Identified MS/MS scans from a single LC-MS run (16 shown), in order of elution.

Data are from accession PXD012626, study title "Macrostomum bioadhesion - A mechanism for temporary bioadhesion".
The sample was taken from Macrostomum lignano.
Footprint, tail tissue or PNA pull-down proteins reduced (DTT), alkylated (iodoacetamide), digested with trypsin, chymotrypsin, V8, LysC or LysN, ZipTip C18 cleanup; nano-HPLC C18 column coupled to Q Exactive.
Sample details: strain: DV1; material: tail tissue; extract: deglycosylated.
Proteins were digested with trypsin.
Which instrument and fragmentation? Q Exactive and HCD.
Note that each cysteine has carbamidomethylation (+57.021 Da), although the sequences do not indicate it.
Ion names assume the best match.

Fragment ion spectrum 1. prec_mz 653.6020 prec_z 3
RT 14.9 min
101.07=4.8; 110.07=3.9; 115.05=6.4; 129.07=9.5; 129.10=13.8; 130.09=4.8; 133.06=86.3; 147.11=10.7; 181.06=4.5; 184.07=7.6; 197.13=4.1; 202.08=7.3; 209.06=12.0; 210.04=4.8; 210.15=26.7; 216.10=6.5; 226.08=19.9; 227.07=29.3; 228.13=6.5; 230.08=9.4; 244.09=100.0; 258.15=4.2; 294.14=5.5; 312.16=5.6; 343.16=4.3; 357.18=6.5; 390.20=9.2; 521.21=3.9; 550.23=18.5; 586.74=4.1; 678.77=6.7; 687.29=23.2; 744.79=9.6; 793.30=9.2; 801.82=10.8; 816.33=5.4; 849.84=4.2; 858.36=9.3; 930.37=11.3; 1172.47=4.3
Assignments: {"y1": 147.11, "y3": 390.20, "y4": 550.23, "y5": 687.29, "y6": 816.33, "y7": 930.37, "y9": 1172.47, "y9 2+": 586.74, "y12 2+": 744.79, "y13 2+": 801.82, "y14 2+": 858.36, "b2": 244.09, "b3": 357.18, "y1-H2O": 129.10, "y1-NH3": 130.09, "y2-H2O": 258.15, "y8-NH3 2+": 521.21, "y11-NH3 2+": 678.77, "y13-NH3 2+": 793.30, "y14-NH3 2+": 849.84, "b2-H2O": 226.08, "b2-NH3": 227.07, "a2": 216.10, "internal SN-H2O": 184.07, "internal SN": 202.08, "internal LN": 228.13, "internal ND": 230.08, "internal LND": 343.16, "immonium Q": 101.07, "immonium H": 110.07}
Match: DQLNDSNNQNEHCNEK (confident, 99%)
Share of listed intensity explained: 69%

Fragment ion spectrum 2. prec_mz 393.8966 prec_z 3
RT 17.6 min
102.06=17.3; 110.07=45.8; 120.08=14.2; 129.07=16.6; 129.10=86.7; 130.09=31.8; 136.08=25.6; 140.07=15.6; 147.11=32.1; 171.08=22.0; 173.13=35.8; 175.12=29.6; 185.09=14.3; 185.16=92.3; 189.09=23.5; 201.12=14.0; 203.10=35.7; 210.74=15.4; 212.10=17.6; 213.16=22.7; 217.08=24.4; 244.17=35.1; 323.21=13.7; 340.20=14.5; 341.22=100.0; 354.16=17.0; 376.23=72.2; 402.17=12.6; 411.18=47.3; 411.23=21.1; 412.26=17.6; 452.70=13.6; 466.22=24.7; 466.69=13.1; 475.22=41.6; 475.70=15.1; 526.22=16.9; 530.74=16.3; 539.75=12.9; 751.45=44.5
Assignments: {"y1": 147.11, "y2": 244.17, "y3": 341.22, "y4": 412.26, "y7": 751.45, "y7 2+": 376.23, "b2": 213.16, "y1-H2O": 129.10, "y1-NH3": 130.09, "y3-H2O": 323.21, "b8-H2O 2+": 411.23, "a2": 185.16, "internal PNK": 340.20}
Match: IVTDPNKAPPK (confident, 99%)
Share of listed intensity explained: 49%

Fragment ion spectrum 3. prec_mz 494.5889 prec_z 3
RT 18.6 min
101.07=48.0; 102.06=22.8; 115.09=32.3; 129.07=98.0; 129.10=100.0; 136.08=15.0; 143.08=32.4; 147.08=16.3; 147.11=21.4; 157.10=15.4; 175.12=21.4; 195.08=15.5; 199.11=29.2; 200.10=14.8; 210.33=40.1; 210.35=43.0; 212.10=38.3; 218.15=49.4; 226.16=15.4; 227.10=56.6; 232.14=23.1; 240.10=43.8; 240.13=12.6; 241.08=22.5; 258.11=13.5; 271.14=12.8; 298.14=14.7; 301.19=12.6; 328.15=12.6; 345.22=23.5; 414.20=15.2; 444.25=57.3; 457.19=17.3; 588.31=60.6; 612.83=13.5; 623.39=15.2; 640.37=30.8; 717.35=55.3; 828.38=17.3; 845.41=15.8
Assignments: {"y1": 147.11, "y2": 218.15, "y4": 444.25, "y6": 640.37, "y11 2+": 612.83, "b2": 258.11, "y1-H2O": 129.10, "b2-H2O": 240.10, "b2-NH3": 241.08, "a1": 102.06, "internal PEA": 298.14, "internal PET": 328.15, "internal PETE": 457.19, "immonium Q": 101.07}
Match: EQPETEKPVPEAK (fairly confident, 90%)
Share of listed intensity explained: 38%
Organism: Macrostomum lignano
Further peaks fit a co-eluting peptide: AAQEGGELGR/2 at m/z 494.25, with b2 143.08, y1 175.12, y2 232.14, b3 271.14, y3 345.22, y6 588.31, y7 717.35, y8 845.41

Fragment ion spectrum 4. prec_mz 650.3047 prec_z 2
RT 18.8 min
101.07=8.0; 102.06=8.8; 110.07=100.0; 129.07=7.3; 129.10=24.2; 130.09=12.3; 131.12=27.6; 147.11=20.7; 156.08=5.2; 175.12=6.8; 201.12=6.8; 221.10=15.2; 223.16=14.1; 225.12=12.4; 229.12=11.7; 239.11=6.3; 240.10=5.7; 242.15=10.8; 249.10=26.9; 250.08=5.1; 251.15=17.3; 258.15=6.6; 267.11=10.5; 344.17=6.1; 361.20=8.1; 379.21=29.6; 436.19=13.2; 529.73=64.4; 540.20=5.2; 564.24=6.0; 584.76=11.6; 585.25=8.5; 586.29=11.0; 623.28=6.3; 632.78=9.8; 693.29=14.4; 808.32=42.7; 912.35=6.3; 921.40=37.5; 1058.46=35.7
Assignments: {"y1": 147.11, "y3": 436.19, "y4": 564.24, "y5": 693.29, "y6": 808.32, "y7": 921.40, "y8": 1058.46, "y8 2+": 529.73, "b2": 242.15, "b3": 379.21, "y1-H2O": 129.10, "y1-NH3": 130.09, "y2-H2O": 258.15, "y9-H2O 2+": 584.76, "y9-NH3 2+": 585.25, "b2-NH3": 225.12, "b3-H2O": 361.20, "internal LD-CO": 201.12, "internal HL-CO": 223.16, "internal LD": 229.12, "internal HL": 251.15, "immonium Q": 101.07, "immonium E": 102.06, "immonium H": 110.07}
Match: LQHLDEQCEK (confident, 99%)
Share of listed intensity explained: 77%

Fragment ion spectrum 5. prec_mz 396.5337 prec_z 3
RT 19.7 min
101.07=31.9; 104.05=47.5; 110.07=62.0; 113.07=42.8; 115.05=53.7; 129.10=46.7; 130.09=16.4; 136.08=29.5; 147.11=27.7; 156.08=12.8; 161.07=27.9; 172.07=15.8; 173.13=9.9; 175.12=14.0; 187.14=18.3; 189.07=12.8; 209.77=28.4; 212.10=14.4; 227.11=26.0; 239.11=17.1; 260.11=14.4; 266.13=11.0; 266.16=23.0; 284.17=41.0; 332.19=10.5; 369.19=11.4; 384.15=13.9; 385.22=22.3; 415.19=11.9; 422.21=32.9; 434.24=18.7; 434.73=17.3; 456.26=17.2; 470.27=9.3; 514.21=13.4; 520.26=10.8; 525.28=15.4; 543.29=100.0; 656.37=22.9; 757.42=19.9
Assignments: {"y1": 147.11, "y2": 284.17, "y3": 385.22, "y4": 456.26, "y5": 543.29, "y6": 656.37, "y7": 757.42, "b2": 115.05, "b3": 172.07, "y1-H2O": 129.10, "y1-NH3": 130.09, "y2-H2O": 266.16, "y5-H2O": 525.28, "y8-H2O 2+": 434.24, "y8-NH3 2+": 434.73, "b6-H2O": 514.21, "internal GM-CO": 161.07, "internal GM": 189.07, "internal TH": 239.11, "internal MQ": 260.11, "immonium Q": 101.07, "immonium M": 104.05, "immonium H": 110.07}
Match: GGGMQTISATHK (confident, 99%)
Share of listed intensity explained: 69%

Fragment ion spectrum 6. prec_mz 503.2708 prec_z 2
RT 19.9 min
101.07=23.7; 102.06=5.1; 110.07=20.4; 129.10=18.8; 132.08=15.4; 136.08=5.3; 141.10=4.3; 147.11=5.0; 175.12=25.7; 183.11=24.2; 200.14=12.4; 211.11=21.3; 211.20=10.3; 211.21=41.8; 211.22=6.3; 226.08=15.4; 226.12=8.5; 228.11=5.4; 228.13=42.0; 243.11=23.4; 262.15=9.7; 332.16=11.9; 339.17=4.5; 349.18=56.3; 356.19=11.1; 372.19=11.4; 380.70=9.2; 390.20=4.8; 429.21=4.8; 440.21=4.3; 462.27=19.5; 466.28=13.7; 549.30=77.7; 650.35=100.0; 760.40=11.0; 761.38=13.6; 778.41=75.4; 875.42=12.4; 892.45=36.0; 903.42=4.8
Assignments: {"y1": 175.12, "y2": 262.15, "y3": 349.18, "y4": 462.27, "y5": 549.30, "y6": 650.35, "y7": 778.41, "y8": 892.45, "b2": 228.13, "b3": 356.19, "y3-NH3": 332.16, "y7-H2O": 760.40, "y7-NH3": 761.38, "y7-H2O 2+": 380.70, "y8-NH3": 875.42, "b2-NH3": 211.11, "b3-NH3": 339.17, "b4-NH3": 440.21, "a2": 200.14, "internal NQ": 243.11, "immonium Q": 101.07}
Match: INQTSISSR (confident, 99%)
Share of listed intensity explained: 73%

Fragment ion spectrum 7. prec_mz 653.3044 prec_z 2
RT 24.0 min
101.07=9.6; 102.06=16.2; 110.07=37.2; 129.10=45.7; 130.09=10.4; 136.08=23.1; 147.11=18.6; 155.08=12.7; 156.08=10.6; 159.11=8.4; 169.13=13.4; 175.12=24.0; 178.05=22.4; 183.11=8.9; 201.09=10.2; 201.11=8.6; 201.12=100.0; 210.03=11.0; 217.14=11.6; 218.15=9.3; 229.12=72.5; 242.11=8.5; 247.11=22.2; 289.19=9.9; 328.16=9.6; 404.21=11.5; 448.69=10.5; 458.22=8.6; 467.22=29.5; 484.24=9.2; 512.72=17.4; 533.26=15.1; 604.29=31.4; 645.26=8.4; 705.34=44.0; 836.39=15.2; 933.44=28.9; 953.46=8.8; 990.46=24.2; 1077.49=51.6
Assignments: {"y1": 147.11, "y2": 218.15, "y3": 289.19, "y4": 404.21, "y5": 533.26, "y6": 604.29, "y7": 705.34, "y8": 836.39, "y9": 933.44, "y9 2+": 467.22, "y10": 990.46, "y11": 1077.49, "b2": 229.12, "y1-H2O": 129.10, "y1-NH3": 130.09, "y9-H2O 2+": 458.22, "a2": 201.12, "internal GP": 155.08, "internal AE": 201.09, "internal SGP": 242.11, "internal PMTAED": 645.26, "immonium E": 102.06}
Match: VESGPMTAEDAAK (confident, 99%)
Share of listed intensity explained: 69%

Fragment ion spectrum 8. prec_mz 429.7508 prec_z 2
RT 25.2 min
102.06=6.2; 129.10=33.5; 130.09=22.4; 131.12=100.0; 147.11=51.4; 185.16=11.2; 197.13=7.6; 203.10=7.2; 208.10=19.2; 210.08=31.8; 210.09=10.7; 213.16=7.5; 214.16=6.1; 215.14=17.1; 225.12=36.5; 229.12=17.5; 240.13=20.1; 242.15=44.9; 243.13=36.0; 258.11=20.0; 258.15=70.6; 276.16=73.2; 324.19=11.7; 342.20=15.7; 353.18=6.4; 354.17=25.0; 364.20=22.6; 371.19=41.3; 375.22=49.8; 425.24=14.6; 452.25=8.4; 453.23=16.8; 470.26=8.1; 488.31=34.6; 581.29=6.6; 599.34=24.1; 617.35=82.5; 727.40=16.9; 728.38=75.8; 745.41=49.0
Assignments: {"y1": 147.11, "y2": 276.16, "y3": 375.22, "y4": 488.31, "y5": 617.35, "y6": 745.41, "b2": 242.15, "b3": 371.19, "y1-H2O": 129.10, "y1-NH3": 130.09, "y2-H2O": 258.15, "y5-H2O": 599.34, "y6-H2O": 727.40, "y6-NH3": 728.38, "y6-H2O 2+": 364.20, "b2-NH3": 225.12, "b3-H2O": 353.18, "b3-NH3": 354.17, "a2": 214.16, "internal LV-CO": 185.16, "internal LV": 213.16, "internal EL-CO": 215.14, "internal VE": 229.12, "internal EL": 243.13, "internal QE": 258.11, "internal ELV-H2O": 324.19, "internal ELV": 342.20, "internal QELV": 470.26, "immonium E": 102.06}
Match: LQELVEK (confident, 99%)
Share of listed intensity explained: 79%

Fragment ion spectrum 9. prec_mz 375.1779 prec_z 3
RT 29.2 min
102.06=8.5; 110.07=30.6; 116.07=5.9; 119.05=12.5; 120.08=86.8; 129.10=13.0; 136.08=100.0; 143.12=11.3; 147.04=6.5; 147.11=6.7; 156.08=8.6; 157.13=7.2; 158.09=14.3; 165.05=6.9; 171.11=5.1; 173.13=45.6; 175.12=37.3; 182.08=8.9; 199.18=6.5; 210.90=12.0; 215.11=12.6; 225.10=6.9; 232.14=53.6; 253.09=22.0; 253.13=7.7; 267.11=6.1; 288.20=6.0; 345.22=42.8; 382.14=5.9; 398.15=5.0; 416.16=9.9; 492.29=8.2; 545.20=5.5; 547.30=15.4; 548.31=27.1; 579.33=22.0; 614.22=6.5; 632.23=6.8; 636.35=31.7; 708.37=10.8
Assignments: {"y1": 175.12, "y2": 232.14, "y3": 345.22, "y4": 492.29, "y5": 579.33, "y6": 708.37, "b3": 416.16, "b4": 545.20, "b5": 632.23, "y1-NH3": 158.09, "y2-NH3": 215.11, "b3-H2O": 398.15, "b5-H2O": 614.22, "internal LG-CO": 143.12, "internal LG": 171.11, "internal DH-CO": 225.10, "internal DH": 253.09, "internal HE": 267.11, "internal DHE": 382.14, "immonium E": 102.06, "immonium H": 110.07, "immonium F": 120.08, "immonium Y": 136.08}
Match: YDHESFLGR (confident, 99%)
Share of listed intensity explained: 69%

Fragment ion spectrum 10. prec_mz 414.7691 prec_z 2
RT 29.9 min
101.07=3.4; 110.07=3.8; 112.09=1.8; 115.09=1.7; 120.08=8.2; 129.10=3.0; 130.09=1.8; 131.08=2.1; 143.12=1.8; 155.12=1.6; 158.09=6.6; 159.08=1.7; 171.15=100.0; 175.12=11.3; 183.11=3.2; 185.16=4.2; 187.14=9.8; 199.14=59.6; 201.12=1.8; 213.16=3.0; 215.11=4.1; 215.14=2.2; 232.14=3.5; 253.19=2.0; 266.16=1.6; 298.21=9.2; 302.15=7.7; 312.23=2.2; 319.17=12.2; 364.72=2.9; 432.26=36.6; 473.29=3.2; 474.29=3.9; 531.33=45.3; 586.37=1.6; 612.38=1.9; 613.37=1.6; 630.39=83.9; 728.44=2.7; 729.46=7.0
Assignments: {"y1": 175.12, "y2": 232.14, "y3": 319.17, "y4": 432.26, "y5": 531.33, "y6": 630.39, "y7": 729.46, "b2": 199.14, "b3": 298.21, "y1-NH3": 158.09, "y2-NH3": 215.11, "y3-NH3": 302.15, "y6-H2O": 612.38, "y6-NH3": 613.37, "a2": 171.15, "internal LS-H2O": 183.11, "internal VL-CO": 185.16, "internal LS": 201.12, "internal VL": 213.16, "internal VVL": 312.23, "immonium R-NH3": 112.09}
Match: VVVVLSGR (confident, 99%)
Share of listed intensity explained: 87%

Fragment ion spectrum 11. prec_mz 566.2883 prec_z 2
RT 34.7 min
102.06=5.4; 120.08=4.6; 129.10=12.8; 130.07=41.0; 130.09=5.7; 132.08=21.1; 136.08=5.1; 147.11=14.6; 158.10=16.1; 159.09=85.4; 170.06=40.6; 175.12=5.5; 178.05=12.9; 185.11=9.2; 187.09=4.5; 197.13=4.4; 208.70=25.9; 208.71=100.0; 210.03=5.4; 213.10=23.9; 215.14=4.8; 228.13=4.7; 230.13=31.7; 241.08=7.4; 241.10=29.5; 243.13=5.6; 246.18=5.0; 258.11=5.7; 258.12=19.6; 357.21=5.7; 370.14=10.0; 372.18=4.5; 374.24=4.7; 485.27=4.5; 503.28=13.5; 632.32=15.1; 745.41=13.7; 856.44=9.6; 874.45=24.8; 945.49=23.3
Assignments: {"y1": 147.11, "y2": 246.18, "y3": 374.24, "y4": 503.28, "y5": 632.32, "y6": 745.41, "y7": 874.45, "y8": 945.49, "b2": 258.12, "y1-H2O": 129.10, "y1-NH3": 130.09, "y3-NH3": 357.21, "y4-H2O": 485.27, "y7-H2O": 856.44, "a2": 230.13, "internal EL-CO": 215.14, "internal QV": 228.13, "internal EL": 243.13, "internal EQ": 258.11, "internal ELE": 372.18, "immonium E": 102.06, "immonium W": 159.09}
Match: WAELEEQVK (confident, 99%)
Share of listed intensity explained: 47%

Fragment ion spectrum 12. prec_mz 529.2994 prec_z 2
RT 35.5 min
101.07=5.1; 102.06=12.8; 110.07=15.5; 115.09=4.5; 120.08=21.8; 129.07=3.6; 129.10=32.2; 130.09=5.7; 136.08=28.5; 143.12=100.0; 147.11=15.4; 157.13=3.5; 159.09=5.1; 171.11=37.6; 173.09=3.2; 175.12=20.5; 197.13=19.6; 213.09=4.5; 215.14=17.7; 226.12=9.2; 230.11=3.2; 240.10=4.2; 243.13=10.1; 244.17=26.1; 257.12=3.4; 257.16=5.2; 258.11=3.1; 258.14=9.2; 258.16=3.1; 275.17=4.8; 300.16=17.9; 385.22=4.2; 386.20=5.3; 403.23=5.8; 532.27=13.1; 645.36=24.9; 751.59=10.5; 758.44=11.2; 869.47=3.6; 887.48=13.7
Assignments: {"y1": 147.11, "y2": 275.17, "y3": 403.23, "y4": 532.27, "y5": 645.36, "y6": 758.44, "y7": 887.48, "b2": 171.11, "b3": 300.16, "y1-H2O": 129.10, "y1-NH3": 130.09, "y2-H2O": 257.16, "y2-NH3": 258.14, "y3-H2O": 385.22, "y3-NH3": 386.20, "y7-H2O": 869.47, "a2": 143.12, "internal IE-CO": 215.14, "internal EQ-CO": 230.11, "internal EQ-H2O": 240.10, "internal IE": 243.13, "internal QQ": 257.12, "internal EQ": 258.11, "immonium Q": 101.07, "immonium E": 102.06}
Match: GIEILEQQK (confident, 99%)
Share of listed intensity explained: 67%

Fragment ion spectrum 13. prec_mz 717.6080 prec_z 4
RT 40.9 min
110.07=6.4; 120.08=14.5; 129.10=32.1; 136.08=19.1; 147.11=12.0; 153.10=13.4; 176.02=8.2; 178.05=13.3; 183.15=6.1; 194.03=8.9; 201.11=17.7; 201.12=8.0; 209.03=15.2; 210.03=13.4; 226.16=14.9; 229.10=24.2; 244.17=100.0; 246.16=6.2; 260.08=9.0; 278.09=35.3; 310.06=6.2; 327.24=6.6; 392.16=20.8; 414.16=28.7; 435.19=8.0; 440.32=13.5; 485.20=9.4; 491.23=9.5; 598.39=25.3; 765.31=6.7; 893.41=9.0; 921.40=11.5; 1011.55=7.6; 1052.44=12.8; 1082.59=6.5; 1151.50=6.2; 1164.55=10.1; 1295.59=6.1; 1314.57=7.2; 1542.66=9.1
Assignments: {"y1": 147.11, "y2": 244.17, "y10": 1164.55, "y11": 1295.59, "y15 2+": 893.41, "b3": 327.24, "b4": 440.32, "b6": 598.39, "b10": 1011.55, "b11": 1082.59, "y1-H2O": 129.10, "y2-H2O": 226.16, "internal PMY": 392.16, "internal PSND": 414.16, "internal PSNDA": 485.20, "internal PMYV": 491.23, "immonium Y": 136.08}
Match: KVVISAPSNDAPMYVMGVNEDKYDPK (fairly confident, 90%)
Share of listed intensity explained: 55%

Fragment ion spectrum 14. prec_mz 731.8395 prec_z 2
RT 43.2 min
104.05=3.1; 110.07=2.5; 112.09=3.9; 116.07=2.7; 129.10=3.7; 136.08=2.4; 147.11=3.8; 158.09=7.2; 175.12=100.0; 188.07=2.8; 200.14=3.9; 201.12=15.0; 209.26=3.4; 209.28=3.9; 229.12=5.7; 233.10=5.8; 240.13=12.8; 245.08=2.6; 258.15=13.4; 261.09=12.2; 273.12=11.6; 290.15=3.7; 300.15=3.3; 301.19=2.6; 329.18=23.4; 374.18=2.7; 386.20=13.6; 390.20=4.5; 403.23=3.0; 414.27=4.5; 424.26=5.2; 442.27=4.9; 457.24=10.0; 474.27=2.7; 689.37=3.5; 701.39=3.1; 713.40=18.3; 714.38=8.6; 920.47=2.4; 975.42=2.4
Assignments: {"y1": 147.11, "y3": 390.20, "y5": 689.37, "b2": 229.12, "y1-H2O": 129.10, "y2-H2O": 258.15, "a2": 201.12}
Match: DLDETAEWINEK (fairly confident, 90%)
Share of listed intensity explained: 14%

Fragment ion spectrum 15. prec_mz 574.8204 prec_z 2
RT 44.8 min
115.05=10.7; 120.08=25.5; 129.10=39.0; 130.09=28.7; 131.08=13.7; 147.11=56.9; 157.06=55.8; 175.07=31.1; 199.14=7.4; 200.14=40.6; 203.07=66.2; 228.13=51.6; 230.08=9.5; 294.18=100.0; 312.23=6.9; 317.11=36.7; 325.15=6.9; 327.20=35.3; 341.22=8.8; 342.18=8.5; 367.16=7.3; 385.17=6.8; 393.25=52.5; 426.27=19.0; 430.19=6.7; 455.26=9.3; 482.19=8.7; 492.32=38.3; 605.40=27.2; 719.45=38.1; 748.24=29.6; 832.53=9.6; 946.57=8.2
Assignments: {"y1": 147.11, "y2": 294.18, "y3": 393.25, "y4": 492.32, "y5": 605.40, "y6": 719.45, "y7": 832.53, "y8": 946.57, "b2": 203.07, "b3": 317.11, "b4": 430.19, "y1-H2O": 129.10, "y1-NH3": 130.09, "a2": 175.07, "internal VV": 199.14, "internal NL-CO": 200.14, "internal NL": 228.13, "internal DN": 230.08, "internal IVV": 312.23, "internal NIV": 327.20, "internal LNI": 341.22, "internal NLN": 342.18, "internal NIVV": 426.27, "internal NLNI": 455.26, "immonium F": 120.08}
Match: SDNLNIVVFK (confident, 99%)
Share of listed intensity explained: 85%

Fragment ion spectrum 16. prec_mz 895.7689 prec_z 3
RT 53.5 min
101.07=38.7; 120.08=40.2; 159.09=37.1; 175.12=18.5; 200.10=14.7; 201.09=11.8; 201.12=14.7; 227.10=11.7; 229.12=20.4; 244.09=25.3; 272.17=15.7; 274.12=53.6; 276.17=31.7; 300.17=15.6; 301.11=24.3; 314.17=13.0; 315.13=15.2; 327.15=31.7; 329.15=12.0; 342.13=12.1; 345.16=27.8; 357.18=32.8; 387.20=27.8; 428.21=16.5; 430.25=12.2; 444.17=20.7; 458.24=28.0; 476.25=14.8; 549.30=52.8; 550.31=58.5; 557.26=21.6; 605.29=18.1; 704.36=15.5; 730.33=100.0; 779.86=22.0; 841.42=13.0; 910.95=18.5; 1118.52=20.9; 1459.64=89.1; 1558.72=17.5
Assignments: {"y1": 175.12, "y2": 276.17, "y4": 476.25, "y5": 605.29, "y6": 704.36, "y7": 841.42, "y9": 1118.52, "y12": 1459.64, "y12 2+": 730.33, "y13": 1558.72, "y13 2+": 779.86, "b2": 229.12, "b3": 357.18, "b4": 428.21, "b5": 557.26, "y3-H2O": 387.20, "y4-H2O": 458.24, "a2": 201.12, "internal QA": 200.10, "internal AE": 201.09, "internal PE": 227.10, "internal DQ": 244.09, "internal WI-CO": 272.17, "internal SW": 274.12, "internal WI": 300.17, "internal AEI": 314.17, "internal DQA": 315.13, "internal ASW-H2O": 327.15, "internal QAE": 329.15, "internal PED": 342.13, "internal ASW": 345.16, "internal DQAE": 444.17, "immonium Q": 101.07, "immonium W": 159.09}
Match: LDQAEIASWIVPEDYNHVEAETR (confident, 99%)
Share of listed intensity explained: 81%